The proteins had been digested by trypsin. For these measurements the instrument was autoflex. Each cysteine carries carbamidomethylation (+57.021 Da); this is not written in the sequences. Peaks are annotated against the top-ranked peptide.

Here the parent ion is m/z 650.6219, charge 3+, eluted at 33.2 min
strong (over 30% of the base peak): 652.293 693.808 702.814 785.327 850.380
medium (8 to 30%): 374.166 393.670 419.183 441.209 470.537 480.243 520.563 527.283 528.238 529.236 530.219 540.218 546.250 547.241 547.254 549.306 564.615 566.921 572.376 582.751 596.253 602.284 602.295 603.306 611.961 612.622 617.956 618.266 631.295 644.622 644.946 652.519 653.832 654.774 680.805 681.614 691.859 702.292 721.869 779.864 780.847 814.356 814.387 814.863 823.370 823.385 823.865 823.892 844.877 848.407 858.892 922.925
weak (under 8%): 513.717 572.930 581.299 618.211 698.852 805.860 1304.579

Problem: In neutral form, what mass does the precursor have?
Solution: 1948.844 Da, obtained as 3 × (m/z − 1.00728).

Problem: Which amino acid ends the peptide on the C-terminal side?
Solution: S (serine).

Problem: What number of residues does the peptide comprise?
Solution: The peptide is 19 residues long.

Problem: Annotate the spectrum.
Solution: 546.25 (y(6)); 419.18 (b(4)); 702.29 (b(7)); 652.29 (b(12) 2+); 702.81 (b(13) 2+); 779.86 (b(15) 2+); 823.37 (b(16) 2+); 858.89 (b(17) 2+); 922.93 (b(18) 2+); 374.17 (y(4)-H2O); 528.24 (y(6)-H2O); 529.24 (y(6)-NH3); 785.33 (b(8)-H3PO4); 603.31 (b(12)-H3PO4 2+); 653.83 (b(13)-H3PO4 2+); 693.81 (b(13)-H2O 2+); 814.36 (b(16)-H2O 2+); 644.62 (parent-H2O 3+); 644.95 (parent-NH3 3+); 441.21 (PGSAQ internal); 814.86 (b(16)-H2O 2+ 13C); 823.87 (b(16) 2+ 13C)

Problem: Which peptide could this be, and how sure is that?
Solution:
* SGHHPGET[+79.9663]PPLITPGSAQS (prob. 0.98)

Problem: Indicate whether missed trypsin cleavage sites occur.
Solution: None were missed.

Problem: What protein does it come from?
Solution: FXYD domain-containing ion transport regulator 3 (FXYD3, Q14802), residues 69 to 87.

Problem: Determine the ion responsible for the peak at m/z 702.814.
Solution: m/z 702.814 = b(13) 2+; the first 13 residues (SGHHPGETPPLIT), charge 2+.

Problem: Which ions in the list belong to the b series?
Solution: b4, b7, b12, b13, b15, b16, b17 and b18.